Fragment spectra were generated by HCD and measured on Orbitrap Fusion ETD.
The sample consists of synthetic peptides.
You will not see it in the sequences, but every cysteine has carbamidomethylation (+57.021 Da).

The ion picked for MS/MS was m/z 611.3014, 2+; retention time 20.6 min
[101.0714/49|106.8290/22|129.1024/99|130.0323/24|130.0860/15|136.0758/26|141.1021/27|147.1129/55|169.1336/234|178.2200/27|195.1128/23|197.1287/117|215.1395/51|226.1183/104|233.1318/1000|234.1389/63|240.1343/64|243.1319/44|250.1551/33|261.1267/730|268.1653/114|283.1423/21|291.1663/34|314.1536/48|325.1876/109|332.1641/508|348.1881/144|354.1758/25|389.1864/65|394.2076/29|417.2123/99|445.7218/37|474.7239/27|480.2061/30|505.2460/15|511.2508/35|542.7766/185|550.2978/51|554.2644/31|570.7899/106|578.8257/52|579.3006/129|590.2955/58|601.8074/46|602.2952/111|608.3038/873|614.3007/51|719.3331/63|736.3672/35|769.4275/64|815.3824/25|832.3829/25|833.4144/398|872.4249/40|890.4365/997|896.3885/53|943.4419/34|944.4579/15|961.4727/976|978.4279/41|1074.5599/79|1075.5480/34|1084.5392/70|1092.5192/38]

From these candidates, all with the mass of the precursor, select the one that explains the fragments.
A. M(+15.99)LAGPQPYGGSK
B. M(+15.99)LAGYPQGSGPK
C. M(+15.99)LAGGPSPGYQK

The answer is A, M(+15.99)LAGPQPYGGSK.

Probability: 99%
Identified fragments: [(233.1318, "a2+"), (890.4365, "y9+"), (961.4727, "y10+"), (608.3038, "y6+"), (261.1267, "b2+"), (332.1641, "b3+"), (833.4144, "y8+"), (348.1881, "y4+"), (579.3006, "p-CH4SO++"), (197.1287, "b2-CH4SO+"), (268.1653, "b3-CH4SO+"), (602.2952, "p-H2O++"), (325.1876, "b4-CH4SO+"), (226.1183, "internal PQ"), (417.2123, "y8++"), (129.1024, "y1-H2O+"), (1074.5599, "y11+"), (389.1864, "b4+"), (719.3331, "y7-NH3+"), (234.1389, "a2+ isotope"), (590.2955, "y6-H2O+"), (147.1129, "y1+"), (550.2978, "b6-CH4SO+"), (614.3007, "b6+"), (101.0714, "imm(Q)"), (314.1536, "b3-H2O+"), (872.4249, "y9-H2O+"), (445.7218, "y9++"), (511.2508, "y5+"), (736.3672, "y7+"), (1075.5480, "y11+ isotope"), (291.1663, "y3+"), (136.0758, "imm(Y)"), (354.1758, "internal AGPQ"), (283.1423, "internal GPQ"), (130.0860, "y1-NH3+")]